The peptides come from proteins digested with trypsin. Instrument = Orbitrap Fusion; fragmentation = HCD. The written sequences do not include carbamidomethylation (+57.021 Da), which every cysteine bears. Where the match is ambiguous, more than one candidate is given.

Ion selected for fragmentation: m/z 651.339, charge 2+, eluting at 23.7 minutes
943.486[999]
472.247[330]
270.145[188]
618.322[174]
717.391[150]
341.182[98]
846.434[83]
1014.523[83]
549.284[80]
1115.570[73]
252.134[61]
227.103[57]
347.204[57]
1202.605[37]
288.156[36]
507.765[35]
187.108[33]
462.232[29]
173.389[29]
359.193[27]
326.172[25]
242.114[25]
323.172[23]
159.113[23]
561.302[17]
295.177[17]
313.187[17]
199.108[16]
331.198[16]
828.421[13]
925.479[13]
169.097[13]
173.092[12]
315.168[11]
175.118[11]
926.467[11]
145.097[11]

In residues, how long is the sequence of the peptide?
13 amino acid residues.

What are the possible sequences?
  VSTAPEVGVDATR 0.99

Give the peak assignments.
ion	m/z
y(1)	175.118
y(3)	347.204
y(4)	462.232
y(5)	561.302
y(6)	618.322
y(7)	717.391
y(8)	846.434
y(9)	943.486
y(9)(2+)	472.247
y(10)	1014.523
y(10)(2+)	507.765
y(11)	1115.570
y(12)	1202.605
b(2)	187.108
b(3)	288.156
b(4)	359.193
y(8)-18	828.421
y(9)-18	925.479
y(9)-17	926.467
y(11)-18(2+)	549.284
b(2)-18	169.097
b(3)-18	270.145
b(4)-18	341.182
a(2)	159.113
a(4)	331.198
internal-TA-28	145.097
internal-TA	173.092
internal-PE-28	199.108
internal-PE	227.103
internal-PEV	326.172

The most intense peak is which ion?
Peak m/z 943.486 -> y(9): the last 9 residues (PEVGVDATR), charge 1+.

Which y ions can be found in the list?
y1, y3, y4, y5, y6, y7, y8, y9, y10, y11 and y12.

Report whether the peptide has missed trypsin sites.
Zero missed sites.

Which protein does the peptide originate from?
Probable cytosol aminopeptidase (pepA, A0A0D8FY16), residues 7 to 19.